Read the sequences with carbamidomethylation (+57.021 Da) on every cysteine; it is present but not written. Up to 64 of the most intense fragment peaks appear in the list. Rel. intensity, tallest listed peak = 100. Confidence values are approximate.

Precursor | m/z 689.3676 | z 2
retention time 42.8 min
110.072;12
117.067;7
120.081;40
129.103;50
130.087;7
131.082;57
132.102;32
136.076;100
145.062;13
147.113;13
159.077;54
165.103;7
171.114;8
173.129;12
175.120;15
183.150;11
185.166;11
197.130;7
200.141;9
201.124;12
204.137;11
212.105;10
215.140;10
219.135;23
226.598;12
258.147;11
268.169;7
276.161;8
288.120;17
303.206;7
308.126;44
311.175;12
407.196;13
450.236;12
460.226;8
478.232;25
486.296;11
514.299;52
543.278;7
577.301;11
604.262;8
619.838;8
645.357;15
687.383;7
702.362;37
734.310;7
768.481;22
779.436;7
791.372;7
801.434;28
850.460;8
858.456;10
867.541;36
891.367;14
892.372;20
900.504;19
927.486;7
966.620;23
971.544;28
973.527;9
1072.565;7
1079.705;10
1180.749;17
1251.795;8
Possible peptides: {"SGYVAVVGMPNVGK": 0.99}
Molecular formula: C61H100N16O18S
Calculated mass: 1376.7122 Da
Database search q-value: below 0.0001
Identified fragments: 117.067 = a2, 129.103 = y1-18, 130.087 = y1-17, 136.076 = imm Y, 145.062 = b2, 147.113 = y1, 204.137 = y2, 303.206 = y3, 308.126 = b3, 311.175 = int(PNV), 407.196 = b4, 450.236 = a5, 460.226 = b5-18, 478.232 = b5, 514.299 = y5, 577.301 = b6, 702.362 = y7, 801.434 = y8, 900.504 = y9, 971.544 = y10

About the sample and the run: The biological material was derived from Arabidopsis thaliana. Thylakoid proteins reduced (TCEP), alkylated (iodoacetamide), trypsin in-solution digest, C18 desalting; nano-LC (Ultimate 3000, PepMap C18) on Orbitrap Exploris 240 with a long acetonitrile gradient; 15N metabolic labelling for turnover. Sample conditions: strain: Col-0; genotype: wild type; treatment: 15N metabolic labelling. Digestion protease: trypsin. For these measurements the instrument was Orbitrap Exploris 240 and fragmentation was done by HCD.